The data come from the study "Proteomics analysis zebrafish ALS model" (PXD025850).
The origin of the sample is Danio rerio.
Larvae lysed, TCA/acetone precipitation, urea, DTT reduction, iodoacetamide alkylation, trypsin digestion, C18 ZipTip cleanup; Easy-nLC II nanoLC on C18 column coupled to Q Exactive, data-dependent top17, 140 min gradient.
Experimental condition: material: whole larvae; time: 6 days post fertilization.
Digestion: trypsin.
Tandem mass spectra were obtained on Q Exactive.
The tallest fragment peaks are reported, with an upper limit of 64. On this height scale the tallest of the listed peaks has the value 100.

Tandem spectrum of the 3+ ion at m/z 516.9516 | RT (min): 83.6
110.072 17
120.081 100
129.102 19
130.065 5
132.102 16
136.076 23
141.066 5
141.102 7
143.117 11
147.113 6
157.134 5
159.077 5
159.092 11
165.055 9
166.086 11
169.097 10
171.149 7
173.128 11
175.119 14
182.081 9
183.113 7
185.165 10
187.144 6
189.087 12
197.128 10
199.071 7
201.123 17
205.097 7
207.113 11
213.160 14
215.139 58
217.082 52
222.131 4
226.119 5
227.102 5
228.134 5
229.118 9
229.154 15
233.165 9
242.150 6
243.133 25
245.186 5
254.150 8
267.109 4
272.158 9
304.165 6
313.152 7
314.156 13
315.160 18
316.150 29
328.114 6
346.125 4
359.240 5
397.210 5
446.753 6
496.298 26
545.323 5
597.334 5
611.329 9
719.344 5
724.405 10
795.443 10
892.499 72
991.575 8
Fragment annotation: [(175.119, "y(1) +R"), (359.240, "y(3) +AL"), (496.298, "y(4) +H"), (611.329, "y(5) +D"), (724.405, "y(6) +L"), (795.443, "y(7) +A"), (892.499, "y(8) +P"), (446.753, "y(8)++"), (991.575, "y(9) +V"), (243.133, "b(2) +LE"), (215.139, "a(2)"), (316.150, "internal-SEV"), (328.114, "internal-ESE-H2O"), (346.125, "internal-ESE"), (397.210, "internal-PALD"), (110.072, "immonium H")]
Matches:
  LESEVVPALDHALR | confident, 99%
Chemical formula: C68H113N19O22 | Precursor mass error: +1.4 ppm | Share of listed intensity explained: 35% | Cleavages seen: 9 of 13 | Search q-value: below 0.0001 | Order not fixed by the main ion series: L1-E2, S3-V5, A12-L13